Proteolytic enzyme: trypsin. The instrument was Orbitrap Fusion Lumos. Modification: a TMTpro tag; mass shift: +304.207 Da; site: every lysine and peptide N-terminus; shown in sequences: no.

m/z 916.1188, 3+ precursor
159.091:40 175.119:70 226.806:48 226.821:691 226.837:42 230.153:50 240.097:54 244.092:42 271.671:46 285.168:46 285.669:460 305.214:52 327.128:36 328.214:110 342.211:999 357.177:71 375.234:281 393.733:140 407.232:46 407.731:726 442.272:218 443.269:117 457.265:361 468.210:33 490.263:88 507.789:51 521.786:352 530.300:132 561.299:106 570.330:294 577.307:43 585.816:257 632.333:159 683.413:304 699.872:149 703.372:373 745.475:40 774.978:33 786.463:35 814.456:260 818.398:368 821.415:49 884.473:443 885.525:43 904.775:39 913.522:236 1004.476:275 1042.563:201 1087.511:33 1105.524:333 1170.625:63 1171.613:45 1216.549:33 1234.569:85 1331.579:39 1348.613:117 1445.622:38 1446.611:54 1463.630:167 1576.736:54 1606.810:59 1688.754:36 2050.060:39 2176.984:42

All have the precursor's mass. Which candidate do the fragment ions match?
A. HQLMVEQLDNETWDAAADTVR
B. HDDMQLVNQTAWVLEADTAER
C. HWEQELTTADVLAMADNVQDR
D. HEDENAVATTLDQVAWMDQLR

Selected: A, HQLMVEQLDNETWDAAADTVR. The b and y ions that match come to 27 for A, 2 for B, 2 for C and 2 for D.

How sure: 99%
Peak annotations:
159.09 imm(W)
175.12 y1
244.09 int. NE
285.67 b2(2+)
305.21 whole tag
342.21 b3(2+)
357.18 int. VEQ
375.23 y3
407.73 b4(2+)
442.27 b1
457.27 b5(2+)
490.26 y4
521.79 b6(2+)
561.30 y5
570.33 b2
577.31 b7-NH3(2+)
585.82 b7(2+)
632.33 y6
683.41 b3
699.87 b9(2+)
703.37 y7
786.46 a4
814.46 b4
818.40 y8
821.42 b11(2+)
885.53 a5
913.52 b5
1004.48 y9
1042.56 b6
1087.51 y10-H2O
1105.52 y10
1170.63 b7
1216.55 y11-H2O
1234.57 y11
1331.58 y12-NH3
1348.61 y12
1445.62 y13-H2O
1446.61 y13-NH3
1463.63 y13